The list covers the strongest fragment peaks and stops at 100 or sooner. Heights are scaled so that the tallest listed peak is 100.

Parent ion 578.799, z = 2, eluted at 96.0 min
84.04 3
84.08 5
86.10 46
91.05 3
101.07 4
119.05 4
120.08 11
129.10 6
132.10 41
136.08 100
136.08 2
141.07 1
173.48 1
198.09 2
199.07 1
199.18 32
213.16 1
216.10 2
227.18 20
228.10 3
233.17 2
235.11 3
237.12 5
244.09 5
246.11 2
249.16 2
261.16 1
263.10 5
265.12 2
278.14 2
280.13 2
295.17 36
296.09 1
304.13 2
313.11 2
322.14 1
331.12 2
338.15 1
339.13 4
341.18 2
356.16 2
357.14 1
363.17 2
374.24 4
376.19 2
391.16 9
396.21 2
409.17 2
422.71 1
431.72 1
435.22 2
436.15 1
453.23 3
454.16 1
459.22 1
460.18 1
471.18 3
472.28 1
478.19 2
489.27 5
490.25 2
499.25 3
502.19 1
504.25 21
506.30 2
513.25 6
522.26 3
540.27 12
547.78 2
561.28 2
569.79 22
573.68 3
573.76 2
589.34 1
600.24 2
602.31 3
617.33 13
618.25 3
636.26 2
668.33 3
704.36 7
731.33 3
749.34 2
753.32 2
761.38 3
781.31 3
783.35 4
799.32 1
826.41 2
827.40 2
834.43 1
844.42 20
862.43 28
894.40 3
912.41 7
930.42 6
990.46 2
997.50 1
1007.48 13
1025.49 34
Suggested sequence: LIFDQSGTYL
Posterior probability: 99%
Could also be: -
Elemental formula: C54H81N11O17
Intensity explained: 84%
Backbone bonds with an ion: 8 of 9
From protein: Pre-mRNA-processing factor 19 (PRPF19, Q9UMS4)
Location: 441-450
Marked peaks:
136.08  immonium Y
86.10  immonium L/I
132.10  y1+
295.17  y2+
1025.49  b9+
199.18  a2+
862.43  b8+
569.79  prec-H2O++
504.25  int(IFDQ)
844.42  b8-H2O+
227.18  b2+
1007.48  b9-H2O+
617.33  b5+
540.27  y5+
120.08  immonium F
391.16  int(FDQ)
912.41  y8-H2O+
704.36  b6+
930.42  y8+
263.10  int(FD)
237.12  int(TY-CO)
489.27  b4+
244.09  int(DQ)
374.24  b3+
783.35  y7+
101.07  immonium Q
453.23  y4+
228.10  int(SGT-H2O)
761.38  b7+
522.26  y5-H2O+
235.11  int(FD-CO)
668.33  y6+
84.04  immonium Q-NH3
478.19  int(FDQS)
246.11  int(SGT)
265.12  int(TY)
396.21  y3+
304.13  int(GTY-H2O)
376.19  int(IFD)
331.12  int(DQS)
216.10  int(QS)
409.17  int(SGTY)
198.09  int(QS-H2O)
233.17  int(IF-CO)
435.22  y4-H2O+
313.11  int(DQS-H2O)
997.50  a9+
261.16  int(IF)
322.14  int(GTY)
834.43  a8+
589.34  a5+

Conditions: Source organism: Homo sapiens. Conditions of this sample: run type: fraction series; strain: SK-N-MC expressing HLA-A*02:01; material: cells; health: Ewing sarcoma; treatment: interferon gamma; dose: 100 IU/mL; time: 24 h; extract: HLA class I peptides (bb7.2 immunoprecipitation); fraction: 7. The peptides went into the measurement without being digested by a protease. The spectra come from Orbitrap Fusion, and fragmentation was by HCD.